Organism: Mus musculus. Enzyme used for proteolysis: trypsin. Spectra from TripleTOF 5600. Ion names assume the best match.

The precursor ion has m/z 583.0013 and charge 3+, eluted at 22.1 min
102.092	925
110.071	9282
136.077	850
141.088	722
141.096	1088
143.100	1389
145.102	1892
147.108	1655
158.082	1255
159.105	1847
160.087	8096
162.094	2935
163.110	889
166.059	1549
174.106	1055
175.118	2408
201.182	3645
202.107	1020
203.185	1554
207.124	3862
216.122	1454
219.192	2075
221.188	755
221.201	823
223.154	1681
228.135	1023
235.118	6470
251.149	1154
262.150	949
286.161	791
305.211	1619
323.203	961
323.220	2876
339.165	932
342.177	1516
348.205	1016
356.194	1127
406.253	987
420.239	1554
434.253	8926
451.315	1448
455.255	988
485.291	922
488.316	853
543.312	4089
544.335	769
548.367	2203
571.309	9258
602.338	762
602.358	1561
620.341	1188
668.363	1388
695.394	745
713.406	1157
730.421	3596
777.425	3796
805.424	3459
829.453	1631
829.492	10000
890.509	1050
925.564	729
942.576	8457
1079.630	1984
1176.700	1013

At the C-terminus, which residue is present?
R, that is, arginine.

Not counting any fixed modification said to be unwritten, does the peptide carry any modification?
Yes. The peptide carries the following: an iTRAQ 8-plex tag on the N-terminus.

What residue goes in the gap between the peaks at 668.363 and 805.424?
For a gap of 137.061, the match is histidine (H), with residue mass 137.059.

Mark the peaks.
829.49 = y7, 110.07 = imm. H, 571.31 = b2, 434.25 = b1, 942.58 = y8, 235.12 = int. HP, 543.31 = a2, 207.12 = int. HP-28, 777.43 = a4, 730.42 = y6, 805.42 = b4, 175.12 = y1, 1079.63 = y9, 223.15 = int. HI-28, 305.21 = intact tag, 602.36 = y5, 342.18 = int. VQN, 668.36 = b3, 713.41 = y6-17, 251.15 = int. HI, 356.19 = int. QNL, 228.14 = int. VQ, 348.21 = int. PHI, 1176.70 = y10, 406.25 = a1, 262.15 = y2, 488.32 = y4, 286.16 = b2^2+, 925.56 = y8-17

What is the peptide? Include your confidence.
[+304.2054]-EHPHIVQNLLSR - near certain

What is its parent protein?
Arylsulfatase B (Arsb, P50429), residues 491 to 502.

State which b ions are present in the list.
b1, b2, b3 and b4.